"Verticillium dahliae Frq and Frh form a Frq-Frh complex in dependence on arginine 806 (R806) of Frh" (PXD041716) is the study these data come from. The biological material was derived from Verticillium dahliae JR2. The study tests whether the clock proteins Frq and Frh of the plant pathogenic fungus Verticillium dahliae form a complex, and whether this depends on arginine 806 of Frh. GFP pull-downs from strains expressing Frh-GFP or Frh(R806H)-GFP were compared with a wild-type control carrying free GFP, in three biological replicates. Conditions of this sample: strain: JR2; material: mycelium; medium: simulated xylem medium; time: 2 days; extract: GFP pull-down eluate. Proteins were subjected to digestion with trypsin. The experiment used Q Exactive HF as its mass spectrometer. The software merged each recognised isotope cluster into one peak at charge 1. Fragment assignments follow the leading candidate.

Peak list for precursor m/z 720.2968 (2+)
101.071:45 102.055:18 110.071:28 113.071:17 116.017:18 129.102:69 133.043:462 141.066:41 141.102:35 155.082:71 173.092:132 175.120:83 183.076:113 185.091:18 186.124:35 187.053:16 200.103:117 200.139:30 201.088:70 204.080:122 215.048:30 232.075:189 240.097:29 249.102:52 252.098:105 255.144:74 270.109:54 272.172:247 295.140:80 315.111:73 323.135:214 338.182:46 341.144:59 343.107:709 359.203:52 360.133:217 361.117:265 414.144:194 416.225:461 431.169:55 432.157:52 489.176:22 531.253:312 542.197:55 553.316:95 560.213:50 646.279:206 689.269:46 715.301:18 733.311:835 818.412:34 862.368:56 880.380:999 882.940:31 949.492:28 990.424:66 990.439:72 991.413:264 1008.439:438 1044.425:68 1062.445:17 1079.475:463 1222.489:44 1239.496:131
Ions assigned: 175.120 = y1, 272.172 = y2, 359.203 = y3, 416.225 = y4, 531.253 = y5, 646.279 = y6, 733.311 = y7, 880.380 = y8, 1008.439 = y9, 1079.475 = y10, 1239.496 = y11, 201.088 = b2, 361.117 = b3, 432.157 = b4, 560.213 = b5, 255.144 = y2-NH3, 715.301 = y7-H2O, 862.368 = y8-H2O, 990.424 = y9-H2O, 991.413 = y9-NH3, 1062.445 = y10-NH3, 1222.489 = y11-NH3, 183.076 = b2-H2O, 343.107 = b3-H2O, 414.144 = b4-H2O, 689.269 = b6-H2O, 102.055 = a1, 173.092 = a2, 185.091 = internal-SP, 200.103 = internal-AQ, 204.080 = internal-AC[+57.0215]-CO, 232.075 = internal-AC[+57.0215], 360.133 = internal-C[+57.0215]AQ, 431.169 = internal-AC[+57.0215]AQ, 101.071 = imm. Q, 133.043 = imm. C(cam)
Possible sequences:
1. EAC[+57.0215]AQFSDDGSPR - 99%
Calculated mass: 1438.5783 Da | Error: +0.5 ppm | Share of listed intensity explained: 84% | Neutral mass: 1438.579 Da | Order taken from the database: E1-A2